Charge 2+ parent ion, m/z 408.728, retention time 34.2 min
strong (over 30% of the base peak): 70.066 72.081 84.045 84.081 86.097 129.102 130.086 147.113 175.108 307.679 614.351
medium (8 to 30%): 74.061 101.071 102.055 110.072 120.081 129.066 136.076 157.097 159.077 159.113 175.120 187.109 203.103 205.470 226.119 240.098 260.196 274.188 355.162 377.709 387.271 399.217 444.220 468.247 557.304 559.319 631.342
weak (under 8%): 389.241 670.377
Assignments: y1-H2O at 129.102, imm. L/I at 86.097, imm. P at 70.066, y1-NH3 at 130.086, imm. K-NH3 at 84.081, y5 at 614.351, y1 at 147.113, a2 at 175.108, imm. E-H2O at 84.045, y5²⁺ at 307.679, b2 at 203.103, int PQE at 355.162, a1 at 74.061, imm. Q at 101.071, int PQ at 226.119, imm. E at 102.055, y2 at 260.196, int PQEL at 468.247, y3 at 389.241
First choice: TTPQELK
Chance of being right: 0.90
PTMs: none
Monoisotopic mass: 815.4389 Da
Backbone bonds with an ion: 4 of 6
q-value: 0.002
Residues the ladder does not order: P3-Q4

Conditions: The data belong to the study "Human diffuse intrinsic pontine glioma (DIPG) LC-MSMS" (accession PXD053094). Organism(s): Homo sapiens. The sample: material: anti-Flag immunoprecipitate from whole-cell lysate; extract: Flag affinity pull-down, SDS-PAGE gel bands. Enzyme: trypsin. Acquisition: HCD on Q Exactive HF.